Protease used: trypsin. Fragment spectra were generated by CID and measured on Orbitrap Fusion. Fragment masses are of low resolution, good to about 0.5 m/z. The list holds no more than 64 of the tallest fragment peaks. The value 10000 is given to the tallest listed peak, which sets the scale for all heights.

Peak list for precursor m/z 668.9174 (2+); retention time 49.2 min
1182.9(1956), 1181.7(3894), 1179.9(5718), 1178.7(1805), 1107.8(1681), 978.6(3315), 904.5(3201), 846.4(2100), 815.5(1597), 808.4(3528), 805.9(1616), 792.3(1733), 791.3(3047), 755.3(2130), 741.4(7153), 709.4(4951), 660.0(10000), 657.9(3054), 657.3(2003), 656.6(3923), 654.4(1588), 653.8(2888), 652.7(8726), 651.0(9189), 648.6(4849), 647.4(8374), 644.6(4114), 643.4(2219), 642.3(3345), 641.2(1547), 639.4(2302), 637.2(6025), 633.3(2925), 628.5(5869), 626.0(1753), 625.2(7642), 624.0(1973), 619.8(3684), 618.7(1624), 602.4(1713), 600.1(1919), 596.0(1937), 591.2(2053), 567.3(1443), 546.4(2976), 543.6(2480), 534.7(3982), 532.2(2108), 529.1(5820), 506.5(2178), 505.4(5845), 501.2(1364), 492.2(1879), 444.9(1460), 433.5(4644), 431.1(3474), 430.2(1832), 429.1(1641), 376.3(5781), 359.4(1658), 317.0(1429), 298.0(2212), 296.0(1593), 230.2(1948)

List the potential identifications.
(+229.16)-EK(+42.01)VYIGK(+229.16), 99%

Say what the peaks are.
359.4 = b(1) or y(1)-NH3, 376.3 = y(1), 433.5 = y(2), 501.2 = a(2), 529.1 = b(2), 546.4 = y(3), 628.5 = b(3), 660.0 = precursor-H2O++, 709.4 = y(4), 791.3 = b(4), 792.3 = b(4) 13C, 808.4 = y(5), 904.5 = b(5), 978.6 = y(6)

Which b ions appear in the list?
b2, b3, b4 and b5.